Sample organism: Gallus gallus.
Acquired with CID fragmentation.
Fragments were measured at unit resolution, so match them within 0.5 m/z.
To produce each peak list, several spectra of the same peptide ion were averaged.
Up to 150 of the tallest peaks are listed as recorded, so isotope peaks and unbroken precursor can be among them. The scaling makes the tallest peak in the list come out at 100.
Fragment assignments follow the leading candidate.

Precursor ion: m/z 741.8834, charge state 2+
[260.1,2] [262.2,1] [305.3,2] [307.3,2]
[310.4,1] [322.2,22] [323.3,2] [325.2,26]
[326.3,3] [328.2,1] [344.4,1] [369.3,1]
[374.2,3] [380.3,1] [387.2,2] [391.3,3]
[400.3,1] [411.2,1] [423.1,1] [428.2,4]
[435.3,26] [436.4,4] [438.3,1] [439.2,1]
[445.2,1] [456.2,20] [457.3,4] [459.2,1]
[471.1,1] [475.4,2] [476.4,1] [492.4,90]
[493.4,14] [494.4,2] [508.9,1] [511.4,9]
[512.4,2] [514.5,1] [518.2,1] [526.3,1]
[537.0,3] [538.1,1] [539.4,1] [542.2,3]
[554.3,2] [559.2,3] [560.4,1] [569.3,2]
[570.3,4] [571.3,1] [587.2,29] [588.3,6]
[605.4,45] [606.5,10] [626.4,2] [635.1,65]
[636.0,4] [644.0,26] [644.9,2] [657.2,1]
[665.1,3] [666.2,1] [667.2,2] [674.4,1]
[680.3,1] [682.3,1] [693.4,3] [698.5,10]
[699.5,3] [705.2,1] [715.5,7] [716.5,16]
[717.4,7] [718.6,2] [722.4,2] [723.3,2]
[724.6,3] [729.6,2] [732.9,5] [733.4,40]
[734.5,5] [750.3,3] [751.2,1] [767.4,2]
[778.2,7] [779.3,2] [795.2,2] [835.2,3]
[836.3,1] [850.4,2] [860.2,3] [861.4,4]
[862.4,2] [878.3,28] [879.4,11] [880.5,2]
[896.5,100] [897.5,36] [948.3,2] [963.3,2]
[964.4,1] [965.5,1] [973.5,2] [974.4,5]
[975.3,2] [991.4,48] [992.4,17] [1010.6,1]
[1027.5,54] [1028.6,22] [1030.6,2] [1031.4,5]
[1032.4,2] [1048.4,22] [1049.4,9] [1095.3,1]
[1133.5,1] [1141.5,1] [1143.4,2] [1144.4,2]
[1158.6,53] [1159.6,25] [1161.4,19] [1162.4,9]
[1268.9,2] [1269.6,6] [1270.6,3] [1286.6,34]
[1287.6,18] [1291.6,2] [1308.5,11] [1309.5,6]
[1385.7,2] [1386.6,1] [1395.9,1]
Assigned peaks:
| m/z | ion |
|---|---|
| 322.2 | y2 |
| 325.2 | b3 |
| 428.2 | a4 |
| 435.3 | y3 |
| 436.4 | y3 13C |
| 456.2 | b4 |
| 457.3 | b4 13C |
| 492.4 | y4 |
| 493.4 | y4 13C |
| 559.2 | a5 |
| 569.3 | b5-H2O |
| 570.3 | b5-NH3 |
| 571.3 | b5-NH3 13C |
| 587.2 | b5 |
| 605.4 | y5 |
| 606.5 | y5 13C |
| 644.0 | y10++ |
| 693.4 | y11++ |
| 722.4 | a6 |
| 732.9 | prec-H2O++ |
| 733.4 | y6 |
| 734.5 | y6 13C |
| 750.3 | b6 |
| 751.2 | b6 13C |
| 861.4 | b7-NH3 |
| 862.4 | b7-NH3 13C |
| 878.3 | b7 |
| 896.5 | y7 |
| 897.5 | y7 13C |
| 973.5 | b8-H2O |
| 974.4 | b8-NH3 |
| 975.3 | b8-NH3 13C |
| 991.4 | b8 |
| 992.4 | b8 13C |
| 1027.5 | y8 |
| 1028.6 | y8 13C |
| 1031.4 | b9-NH3 |
| 1032.4 | b9-NH3 13C |
| 1048.4 | b9 |
| 1049.4 | b9 13C |
| 1158.6 | y9 |
| 1159.6 | y9 13C |
| 1161.4 | b10 |
| 1162.4 | b10 13C |
| 1269.6 | y10-NH3 |
| 1270.6 | y10-NH3 13C |
| 1286.6 | y10 |
| 1287.6 | y10 13C |
| 1308.5 | b11 |
| 1309.5 | b11 13C |
Leading candidate: PVQMMYQIGLFR, probability 0.99
PTMs: none
Formula: C68H107N17O16S2
Calculated monoisotopic mass: 1481.7523 Da
Bond coverage: 11 of 11
Source protein: Ovalbumin (SERPINB14, P01012)
Species: Gallus gallus
Stretches of unproven order: none